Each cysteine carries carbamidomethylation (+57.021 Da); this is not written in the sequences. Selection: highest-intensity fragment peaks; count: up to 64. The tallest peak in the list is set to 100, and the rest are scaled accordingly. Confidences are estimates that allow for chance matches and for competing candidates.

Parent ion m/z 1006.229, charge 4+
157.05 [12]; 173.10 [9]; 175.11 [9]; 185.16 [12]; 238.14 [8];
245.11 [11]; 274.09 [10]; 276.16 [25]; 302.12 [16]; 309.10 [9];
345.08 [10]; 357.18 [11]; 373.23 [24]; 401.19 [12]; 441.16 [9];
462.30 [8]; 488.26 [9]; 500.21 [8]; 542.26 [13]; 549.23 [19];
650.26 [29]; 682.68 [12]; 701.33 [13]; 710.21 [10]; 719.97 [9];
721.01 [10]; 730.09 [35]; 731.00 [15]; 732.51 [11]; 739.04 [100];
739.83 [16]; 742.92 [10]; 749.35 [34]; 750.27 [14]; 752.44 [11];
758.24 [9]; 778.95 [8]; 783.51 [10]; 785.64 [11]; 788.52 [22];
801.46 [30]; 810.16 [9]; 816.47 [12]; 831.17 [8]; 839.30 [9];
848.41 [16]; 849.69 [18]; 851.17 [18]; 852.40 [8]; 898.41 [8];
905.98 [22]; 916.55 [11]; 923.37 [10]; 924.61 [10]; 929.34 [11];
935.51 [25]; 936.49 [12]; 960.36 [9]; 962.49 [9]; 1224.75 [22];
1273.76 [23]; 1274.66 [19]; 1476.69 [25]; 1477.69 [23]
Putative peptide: ALMGSFDDKVEDHGVVMSQPM[Oxidation]GVVPGTANTSVVTSGETR
P(correct): 65%
Alternatives: ALMGSFDDKVEDHGVVM[Oxidation]SQPMGVVPGTANTSVVTSGETR, 25%
Explained peaks (top candidate): 175.11 [y1], 276.16 [y2], 462.30 [y4], 549.23 [y5], 650.26 [y6], 749.35 [y7], 848.41 [y8], 935.51 [y9], 1476.69 [y15], 739.04 [y15^2+], 788.52 [y16^2+], 185.16 [b2], 373.23 [b4], 801.46 [b15^2+], 851.17 [b16^2+], 916.55 [b17^2+], 1273.76 [b24^2+], 849.69 [b24^3+], 157.05 [y1-18 or a2], 750.27 [y7 13C], 936.49 [y9 13C], 1477.69 [y15 13C]

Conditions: The protease here was trypsin. Fragmentation was done with HCD. Fragment masses are of low resolution, good to about 0.5 m/z.